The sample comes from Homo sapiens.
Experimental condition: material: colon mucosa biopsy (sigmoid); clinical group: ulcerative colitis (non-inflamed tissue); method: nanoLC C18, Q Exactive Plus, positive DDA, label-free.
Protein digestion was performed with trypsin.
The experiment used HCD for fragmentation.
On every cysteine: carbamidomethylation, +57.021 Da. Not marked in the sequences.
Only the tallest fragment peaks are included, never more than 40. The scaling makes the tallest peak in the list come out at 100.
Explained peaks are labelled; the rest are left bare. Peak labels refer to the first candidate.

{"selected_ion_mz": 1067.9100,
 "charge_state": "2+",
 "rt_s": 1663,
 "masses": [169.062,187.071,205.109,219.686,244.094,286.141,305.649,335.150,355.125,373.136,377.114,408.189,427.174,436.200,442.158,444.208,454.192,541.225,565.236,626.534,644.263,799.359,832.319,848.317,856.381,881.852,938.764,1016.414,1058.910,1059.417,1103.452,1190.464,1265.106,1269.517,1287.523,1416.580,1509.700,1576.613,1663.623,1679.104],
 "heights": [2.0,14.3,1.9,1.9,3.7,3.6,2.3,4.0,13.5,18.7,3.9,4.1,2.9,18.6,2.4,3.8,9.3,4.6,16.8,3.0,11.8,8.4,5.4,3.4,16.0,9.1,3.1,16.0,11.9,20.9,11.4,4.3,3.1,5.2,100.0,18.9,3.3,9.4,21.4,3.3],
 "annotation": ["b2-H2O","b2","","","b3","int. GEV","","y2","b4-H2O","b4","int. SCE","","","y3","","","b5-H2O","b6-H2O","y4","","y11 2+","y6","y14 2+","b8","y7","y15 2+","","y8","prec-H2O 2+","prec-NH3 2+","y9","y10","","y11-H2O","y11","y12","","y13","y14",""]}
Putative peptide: EGGEVSCEPSSCGPHETCR
Confidence: fairly high
Not ruled out: none in contention
Formula: C81H127N27O35S3; Calculated mass: 2133.8150 Da; Mass error: -4.5 ppm; Bonds covered: 15 of 18